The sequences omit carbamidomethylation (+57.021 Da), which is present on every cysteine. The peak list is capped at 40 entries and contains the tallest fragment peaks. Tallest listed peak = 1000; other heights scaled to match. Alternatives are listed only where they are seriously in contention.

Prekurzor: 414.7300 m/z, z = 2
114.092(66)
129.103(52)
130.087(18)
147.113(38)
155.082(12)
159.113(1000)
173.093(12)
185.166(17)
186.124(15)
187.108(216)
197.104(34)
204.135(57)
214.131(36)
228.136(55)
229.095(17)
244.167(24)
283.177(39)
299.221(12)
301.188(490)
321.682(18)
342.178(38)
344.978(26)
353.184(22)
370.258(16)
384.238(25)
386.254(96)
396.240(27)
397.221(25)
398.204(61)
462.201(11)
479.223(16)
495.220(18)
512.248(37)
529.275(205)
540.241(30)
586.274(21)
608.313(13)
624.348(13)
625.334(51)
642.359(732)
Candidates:
- SVLNNPGK 90%
Modifications: none
Calculated monoisotopic mass: 827.4501 Da
Share of listed intensity explained: 86%
Bond coverage: 5 of 7
Protein match: Voltage-dependent L-type calcium channel subunit beta-3 (CACNB3, P54284)
Neutral mass: 827.445 Da
Order not fixed by the main ion series: S1-V2
Matched peaks: a2 159.11; y6 642.36; y3 301.19; b2 187.11; y5 529.28; y4-NH3 398.20; y2 204.14; int LN 228.14; y1-H2O 129.10; b6 625.33; y3-H2O 283.18; int LNN 342.18; y1 147.11; y5-NH3 512.25; y4-H2O 397.22; y1-NH3 130.09; y6^2 321.68; int NN 229.10; y2-H2O 186.12; int PG 155.08

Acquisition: The sample analysed here came from Homo sapiens. The digesting enzyme was trypsin. Fragmentation mode: HCD.